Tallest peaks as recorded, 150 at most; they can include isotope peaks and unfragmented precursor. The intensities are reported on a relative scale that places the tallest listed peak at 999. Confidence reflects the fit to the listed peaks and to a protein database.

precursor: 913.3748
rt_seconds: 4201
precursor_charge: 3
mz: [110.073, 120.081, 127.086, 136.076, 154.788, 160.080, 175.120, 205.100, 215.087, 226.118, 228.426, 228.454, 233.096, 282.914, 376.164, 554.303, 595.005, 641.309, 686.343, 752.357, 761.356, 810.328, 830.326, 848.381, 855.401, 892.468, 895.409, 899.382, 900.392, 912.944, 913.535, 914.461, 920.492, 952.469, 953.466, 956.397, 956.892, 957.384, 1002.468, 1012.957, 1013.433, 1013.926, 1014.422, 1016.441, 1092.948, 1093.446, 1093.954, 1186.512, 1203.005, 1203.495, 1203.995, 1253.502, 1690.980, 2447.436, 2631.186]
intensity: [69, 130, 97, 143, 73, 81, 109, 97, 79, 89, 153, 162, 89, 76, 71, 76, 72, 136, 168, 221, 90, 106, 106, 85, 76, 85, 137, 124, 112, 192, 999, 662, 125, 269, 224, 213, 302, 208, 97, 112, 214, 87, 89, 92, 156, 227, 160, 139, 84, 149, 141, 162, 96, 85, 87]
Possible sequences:
* MTTGYC(+57.02)IDC(+57.02)DFEENHLC(+57.02)GFVNR | very likely, 90%
Modified residues: carbamidomethylation on C6, carbamidomethylation on C9 and carbamidomethylation on C17
Mass error: -0.1 ppm
Explained intensity: 29%
Source protein: MAM domain-containing protein 2 (Mamdc2, F1M9P7)
Protein positions: 162-183
Organism: Rattus norvegicus
Precursor neutral mass: 2737.103 Da
Order not fixed by the main ion series: M1-T2, G4-Y5, D8-D10, F11-L16, C17-N21
Ion assignments: 110.073 immonium H, 120.081 immonium F, 136.076 immonium Y, 175.120 y1, 205.100 a2, 215.087 b2-H2O, 233.096 b2, 752.357 y6, 761.356 y12^2, 956.397 y15^2, 956.892 y15^2 13C, 1012.957 y16^2, 1092.948 y17^2, 1093.446 y17^2 13C, 1093.954 y17^2 13C2, 1203.005 y19^2, 1253.502 y20^2

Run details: Sample source (organism): Rattus norvegicus. The sample: material: decellularized polycaprolactone fiber reinforced biotube. Enzymatic digestion was performed using trypsin. The fragmentation method was HCD, and the measurements were made on Orbitrap Fusion.